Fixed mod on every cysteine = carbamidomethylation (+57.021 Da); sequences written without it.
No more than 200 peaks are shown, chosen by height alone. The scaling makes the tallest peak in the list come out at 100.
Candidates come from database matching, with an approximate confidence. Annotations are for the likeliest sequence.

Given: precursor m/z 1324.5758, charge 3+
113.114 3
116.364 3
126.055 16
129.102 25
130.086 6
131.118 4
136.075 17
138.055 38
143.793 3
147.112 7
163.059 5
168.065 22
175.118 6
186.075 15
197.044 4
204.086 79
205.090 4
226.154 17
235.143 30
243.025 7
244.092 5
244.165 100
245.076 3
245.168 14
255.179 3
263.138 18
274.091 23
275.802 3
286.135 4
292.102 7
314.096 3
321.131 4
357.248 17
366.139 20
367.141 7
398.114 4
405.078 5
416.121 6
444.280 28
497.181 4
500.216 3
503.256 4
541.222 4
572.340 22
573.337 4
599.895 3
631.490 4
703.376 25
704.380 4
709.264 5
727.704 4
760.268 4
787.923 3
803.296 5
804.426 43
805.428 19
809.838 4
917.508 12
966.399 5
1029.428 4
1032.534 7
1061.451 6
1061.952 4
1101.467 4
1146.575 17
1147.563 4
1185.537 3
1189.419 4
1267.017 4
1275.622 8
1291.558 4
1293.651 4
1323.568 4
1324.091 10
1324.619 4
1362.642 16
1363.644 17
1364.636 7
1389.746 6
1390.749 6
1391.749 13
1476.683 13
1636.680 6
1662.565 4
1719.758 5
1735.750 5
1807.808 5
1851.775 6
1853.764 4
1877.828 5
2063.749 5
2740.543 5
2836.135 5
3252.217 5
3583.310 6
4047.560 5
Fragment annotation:
147.112: y1
244.165: y2
357.248: y3
444.280: y4
572.340: y5
703.376: y6
804.426: y7
917.508: y8
1032.534: y9
1146.575: y10
1275.622: y11
1362.642: y12
1476.683: y13
1719.758: y15
1877.828: y17
1061.451: y19^2
263.138: b2
709.264: b6
966.399: b8
1291.558: b11
1636.680: b14
1735.750: b15
129.102: y1-H2O
130.086: y1-NH3
226.154: y2-H2O
809.838: b14-H2O^2
235.143: a2
244.092: NE internal
245.076: DE internal
136.075: immonium Y
245.168: y2+i
704.380: y6+i
805.428: y7+i
1061.952: y19^2+i
1363.644: y12+i
1364.636: y12+2i
Sequence: YVESDDEKPLDDETVNEDASNENSENDITMQSLPK isolated at M+1 (85%)
Mods: none
Molecular formula: C162H252N42O72S
From protein: Transcriptional regulator ATRX (ATRX, P46100)
Location: 89-123
Measured neutral mass: 3970.706 Da (M+1 peak)

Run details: The sample derives from Homo sapiens. The protease used was trypsin. The fragmentation method was HCD.